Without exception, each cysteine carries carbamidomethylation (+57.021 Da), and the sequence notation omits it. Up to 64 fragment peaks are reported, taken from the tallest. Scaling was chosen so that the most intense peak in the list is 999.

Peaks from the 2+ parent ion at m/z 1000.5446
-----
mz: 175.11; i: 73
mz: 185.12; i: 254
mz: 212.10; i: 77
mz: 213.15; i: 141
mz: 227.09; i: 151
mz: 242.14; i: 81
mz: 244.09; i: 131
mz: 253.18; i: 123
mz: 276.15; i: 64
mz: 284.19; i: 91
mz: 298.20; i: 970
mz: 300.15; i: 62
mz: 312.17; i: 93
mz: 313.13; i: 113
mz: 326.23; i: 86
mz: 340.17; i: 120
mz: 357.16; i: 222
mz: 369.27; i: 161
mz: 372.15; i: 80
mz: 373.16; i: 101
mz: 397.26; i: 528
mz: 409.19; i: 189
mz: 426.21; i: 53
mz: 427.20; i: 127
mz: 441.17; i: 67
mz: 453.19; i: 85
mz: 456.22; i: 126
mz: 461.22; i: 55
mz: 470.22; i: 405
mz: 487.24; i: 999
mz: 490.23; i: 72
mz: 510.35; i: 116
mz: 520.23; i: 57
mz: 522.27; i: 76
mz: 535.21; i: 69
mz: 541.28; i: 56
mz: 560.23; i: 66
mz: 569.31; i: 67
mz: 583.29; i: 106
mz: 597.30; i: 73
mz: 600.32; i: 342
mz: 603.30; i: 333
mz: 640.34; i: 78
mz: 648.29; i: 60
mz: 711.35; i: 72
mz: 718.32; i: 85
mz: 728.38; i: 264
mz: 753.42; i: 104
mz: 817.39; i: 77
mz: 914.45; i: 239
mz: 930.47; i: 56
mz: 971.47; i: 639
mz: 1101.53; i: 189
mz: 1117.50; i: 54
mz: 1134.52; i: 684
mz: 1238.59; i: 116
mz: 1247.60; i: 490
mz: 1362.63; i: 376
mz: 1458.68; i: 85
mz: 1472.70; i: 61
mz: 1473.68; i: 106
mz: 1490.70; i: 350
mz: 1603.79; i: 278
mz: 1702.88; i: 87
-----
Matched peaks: 175.11 is y(1); 276.15 is y(2); 487.24 is y(4); 600.32 is y(5); 728.38 is y(6); 914.45 is y(7); 971.47 is y(8); 1134.52 is y(9); 1247.60 is y(10); 1362.63 is y(11); 1490.70 is y(12); 1603.79 is y(13); 1702.88 is y(14); 185.12 is b(2); 298.20 is b(3); 397.26 is b(4); 510.35 is b(5); 753.42 is b(7); 372.15 is y(3)-H2O; 373.16 is y(3)-NH3; 470.22 is y(4)-NH3; 583.29 is y(5)-NH3; 711.35 is y(6)-NH3; 1117.50 is y(9)-NH3; 1472.70 is y(12)-H2O; 1473.68 is y(12)-NH3; 369.27 is a(4)
Best hit: AIIVIQDIYGWQLPNTR
ID confidence: very strong, 99%
Modifications: none | Precursor error: -7.2 ppm | Backbone bonds with an ion: 14 of 16 | Protein match: Carboxymethylenebutenolidase homolog (CMBL, A0A671XEN8) | Taxon: Sparus aurata | Neutral mass: 1999.075 Da | Order taken from the database: A1-I2, P14-N15

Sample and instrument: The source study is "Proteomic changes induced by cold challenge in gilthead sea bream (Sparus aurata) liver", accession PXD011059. In terms of species, the sample is from Sparus aurata. Conditions of this sample: material: liver (pool of three fish); time: t2 (end of 4-week cold maintenance at 11 °C); medium: experimental feed formulation; setting: recirculating aquaculture system tanks; extract: urea/thiourea/CHAPS protein extract, filter-aided tryptic digest. The peptides result from digestion with trypsin. Analysis was carried out on Q-Tof Ultima. Fragment tolerance: 0.5 m/z.